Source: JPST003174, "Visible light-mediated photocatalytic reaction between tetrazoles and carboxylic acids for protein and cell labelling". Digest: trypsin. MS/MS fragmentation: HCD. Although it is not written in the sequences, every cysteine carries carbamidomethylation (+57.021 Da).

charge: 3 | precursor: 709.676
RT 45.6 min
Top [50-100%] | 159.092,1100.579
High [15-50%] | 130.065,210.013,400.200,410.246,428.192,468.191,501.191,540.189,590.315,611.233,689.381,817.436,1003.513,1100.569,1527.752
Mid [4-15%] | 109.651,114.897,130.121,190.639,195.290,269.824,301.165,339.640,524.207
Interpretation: NGEEAVPGSWPWQVSLQDK, 0.90
Mods: none
Elemental formula: C95H139N25O31
Share of listed intensity explained: 49%
Cleavages seen: 7 of 18
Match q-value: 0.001
Precursor neutral mass: 2126.006 Da
Specificity: one end was not made by the enzyme
Assigned peaks:
159.092 Imm-W
428.192 internal-PGSW
501.191 b5
590.315 y5
689.381 y6
817.436 y7
1003.513 y8
1100.569 y9
1527.752 y13